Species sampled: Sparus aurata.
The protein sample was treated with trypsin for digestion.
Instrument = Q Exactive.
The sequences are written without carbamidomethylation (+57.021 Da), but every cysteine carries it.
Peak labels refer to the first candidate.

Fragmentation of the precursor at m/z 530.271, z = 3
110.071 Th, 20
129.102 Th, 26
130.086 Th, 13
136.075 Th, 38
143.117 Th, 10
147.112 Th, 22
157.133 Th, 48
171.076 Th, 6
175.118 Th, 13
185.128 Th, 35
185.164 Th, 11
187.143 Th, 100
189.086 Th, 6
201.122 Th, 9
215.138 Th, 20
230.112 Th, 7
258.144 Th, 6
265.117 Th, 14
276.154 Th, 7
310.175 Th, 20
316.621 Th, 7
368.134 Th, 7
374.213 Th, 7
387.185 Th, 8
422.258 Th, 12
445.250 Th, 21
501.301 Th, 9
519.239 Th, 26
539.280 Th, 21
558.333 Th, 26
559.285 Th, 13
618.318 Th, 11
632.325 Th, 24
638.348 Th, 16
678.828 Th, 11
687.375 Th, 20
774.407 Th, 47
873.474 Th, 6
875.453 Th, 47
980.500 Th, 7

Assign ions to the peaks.
147.112 y1; 310.175 y2; 539.280 y4; 638.348 y5; 980.500 y8; 559.285 y9^2+; 215.138 b2; 129.102 y1-H2O; 130.086 y1-NH3; 678.828 y11-H2O^2+; 187.143 a2; 110.071 imm(H); 136.075 imm(Y)

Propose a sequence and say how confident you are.
#1 TLEQHDNIVTQYK | 99%
Likely also present: ALTSELAQAR, 2+, precursor 530.29. Ions: 175.118 y1; 185.128 b2; 374.213 y3; 445.250 y4; 558.333 y5; 687.375 y6; 774.407 y7; 875.453 y8